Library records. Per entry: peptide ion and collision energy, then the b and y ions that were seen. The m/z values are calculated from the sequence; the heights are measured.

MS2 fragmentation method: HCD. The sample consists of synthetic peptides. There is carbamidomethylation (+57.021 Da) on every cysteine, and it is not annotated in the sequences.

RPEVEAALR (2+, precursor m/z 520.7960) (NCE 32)
175.119 : 999 <y1>
254.161 : 220 <b2>
288.203 : 40 <y2>
306.161 : 10 <b5²⁺>
341.680 : 70 <b6²⁺>
359.240 : 30 <y3>
377.198 : 60 <b7²⁺>
383.204 : 160 <b3>
430.277 : 390 <y4>
433.740 : 20 <b8²⁺>
442.745 : 290 <y8²⁺>
482.272 : 80 <b4>
559.320 : 90 <y5>
611.315 : 300 <b5>
658.388 : 310 <y6>
682.352 : 210 <b6>
753.389 : 589 <b7>
787.431 : 210 <y7>
866.473 : 470 <b8>
884.484 : 859 <y8>

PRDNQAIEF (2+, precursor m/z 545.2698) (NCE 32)
166.086 : 679 <y1>
254.161 : 50 <b2>
295.129 : 70 <y2>
306.148 : 190 <b5²⁺>
341.667 : 170 <b6²⁺>
369.188 : 80 <b3>
398.209 : 40 <b7²⁺>
462.730 : 30 <b8²⁺>
483.231 : 30 <b4>
611.290 : 340 <b5>
682.327 : 999 <b6>
795.411 : 719 <b7>
924.453 : 370 <b8>

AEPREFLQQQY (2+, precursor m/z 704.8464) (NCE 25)
182.081 : 210 <y1>
201.087 : 430 <b2>
310.140 : 360 <y2>
438.198 : 170 <y3>
454.241 : 80 <b4>
486.251 : 200 <b8²⁺>
550.280 : 370 <b9²⁺>
566.257 : 90 <y4>
583.283 : 90 <b5>
604.807 : 450 <y9²⁺>
614.309 : 420 <b10²⁺>
679.341 : 50 <y5>
730.352 : 240 <b6>
826.409 : 20 <y6>
843.436 : 719 <b7>
955.452 : 10 <y7>
971.495 : 999 <b8>
1099.553 : 639 <b9>
1111.553 : 10 <y8>
1208.606 : 250 <y9>
1227.612 : 60 <b10>

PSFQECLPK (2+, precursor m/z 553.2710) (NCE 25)
147.113 : 30 <y1>
185.092 : 440 <b2>
244.166 : 669 <y2>
332.160 : 100 <b3>
357.250 : 70 <y3>
387.694 : 20 <y6²⁺>
460.219 : 140 <b4>
461.229 : 140 <y7²⁺>
504.745 : 40 <y8²⁺>
517.280 : 170 <y4>
589.262 : 120 <b5>
646.323 : 280 <y5>
749.292 : 100 <b6>
774.381 : 380 <y6>
862.376 : 270 <b7>
921.450 : 869 <y7>
959.429 : 30 <b8>
1008.482 : 999 <y8>

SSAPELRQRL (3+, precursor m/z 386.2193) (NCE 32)
132.102 : 40 <y1>
175.071 : 170 <b2>
286.685 : 230 <y4²⁺>
288.203 : 40 <y2>
343.227 : 390 <y5²⁺>
407.748 : 110 <y6²⁺>
416.262 : 80 <y3>
456.275 : 999 <y7²⁺>
491.793 : 819 <y8²⁺>
535.309 : 609 <y9²⁺>
911.542 : 20 <y7>

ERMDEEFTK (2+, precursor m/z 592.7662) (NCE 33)
147.113 : 410 <y1>
248.160 : 420 <y2>
286.151 : 50 <b2>
395.229 : 140 <y3>
395.655 : 30 <b6²⁺>
417.191 : 20 <b3>
519.714 : 40 <b8²⁺>
524.271 : 50 <y4>
528.245 : 130 <y8²⁺>
532.218 : 290 <b4>
653.314 : 70 <y5>
661.261 : 300 <b5>
768.341 : 40 <y6>
790.304 : 999 <b6>
899.382 : 50 <y7>
937.372 : 460 <b7>
1038.420 : 160 <b8>

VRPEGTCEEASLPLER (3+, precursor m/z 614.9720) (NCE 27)
175.119 : 50 <y1>
256.177 : 120 <b2>
257.653 : 200 <y4²⁺>
304.162 : 20 <y2>
314.195 : 30 <y5²⁺>
400.690 : 30 <b7²⁺>
417.246 : 40 <y3>
465.211 : 140 <b8²⁺>
482.272 : 40 <b4>
514.298 : 999 <y4>
529.732 : 290 <b9²⁺>
539.294 : 40 <b5>
565.251 : 160 <b10²⁺>
602.287 : 10 <y10²⁺>
608.767 : 100 <b11²⁺>
627.382 : 160 <y5>
640.341 : 140 <b6>
665.309 : 40 <b12²⁺>
714.414 : 539 <y6>
785.452 : 350 <y7>
794.370 : 20 <y14²⁺>
800.372 : 140 <b7>
914.494 : 130 <y8>
929.415 : 160 <b8>
1043.537 : 60 <y9>
1058.457 : 110 <b9>
1129.494 : 50 <b10>
1216.526 : 60 <b11>
1329.610 : 30 <b12>

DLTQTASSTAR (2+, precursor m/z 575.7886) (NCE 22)
175.119 : 30 <y1>
229.118 : 450 <b2>
246.156 : 40 <y2>
330.166 : 340 <b3>
347.204 : 90 <y3>
411.209 : 170 <y8²⁺>
434.236 : 160 <y4>
458.225 : 110 <b4>
461.733 : 999 <y9²⁺>
518.275 : 30 <y10²⁺>
521.268 : 470 <y5>
559.272 : 210 <b5>
592.305 : 529 <y6>
630.309 : 70 <b6>
693.353 : 639 <y7>
717.341 : 30 <b7>
804.373 : 30 <b8>
821.411 : 290 <y8>
905.421 : 30 <b9>
922.459 : 200 <y9>

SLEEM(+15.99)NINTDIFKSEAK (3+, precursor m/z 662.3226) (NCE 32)
147.113 : 250 <y1>
201.123 : 999 <b2>
218.150 : 450 <y2>
330.166 : 220 <b3>
347.193 : 80 <y3>
355.198 : 40 <y6²⁺>
411.740 : 40 <y7²⁺>
434.225 : 420 <y4>
459.209 : 80 <b4>
519.777 : 130 <y9²⁺>
562.320 : 260 <y5>
576.798 : 450 <y10²⁺>
690.362 : 300 <y12²⁺>
709.388 : 440 <y6>
763.880 : 360 <y13²⁺>
819.888 : 120 <b14²⁺>
822.472 : 240 <y7>
828.401 : 260 <y14²⁺>
833.371 : 40 <b7>
884.409 : 180 <b15²⁺>
892.922 : 430 <y15²⁺>
937.499 : 270 <y8>
1038.547 : 270 <y9>
1152.589 : 739 <y10>
1265.674 : 130 <y11>
1379.717 : 80 <y12>